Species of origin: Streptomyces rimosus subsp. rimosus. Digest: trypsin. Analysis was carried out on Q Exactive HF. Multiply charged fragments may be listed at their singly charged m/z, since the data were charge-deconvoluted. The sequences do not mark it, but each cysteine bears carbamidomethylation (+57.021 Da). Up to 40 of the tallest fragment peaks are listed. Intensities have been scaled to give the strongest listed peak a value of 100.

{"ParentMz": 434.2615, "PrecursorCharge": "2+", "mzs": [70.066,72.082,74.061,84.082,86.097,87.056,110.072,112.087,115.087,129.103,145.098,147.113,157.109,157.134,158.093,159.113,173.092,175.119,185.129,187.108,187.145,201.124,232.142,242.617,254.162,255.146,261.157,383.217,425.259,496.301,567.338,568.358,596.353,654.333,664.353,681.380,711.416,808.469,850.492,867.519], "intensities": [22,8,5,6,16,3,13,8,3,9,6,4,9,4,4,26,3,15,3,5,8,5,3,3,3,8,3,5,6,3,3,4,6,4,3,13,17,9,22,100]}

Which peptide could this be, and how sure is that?
1. RPAVTAPR (near certain, 98%)

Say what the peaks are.
70.066 = imm P | 72.082 = imm V | 74.061 = imm T | 112.087 = imm R-NH3 | 157.109 = y1-H2O | 158.093 = y1-NH3 | 175.119 = y1 | 254.162 = b2 | 255.146 = y2-NH3 | 425.259 = p-H2O^2 | 568.358 = a6 | 596.353 = b6 | 711.416 = y7 | 867.519 = p

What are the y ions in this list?
y1 and y7.

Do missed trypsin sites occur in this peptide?
The peptide contains none.

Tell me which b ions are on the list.
b2 and b6.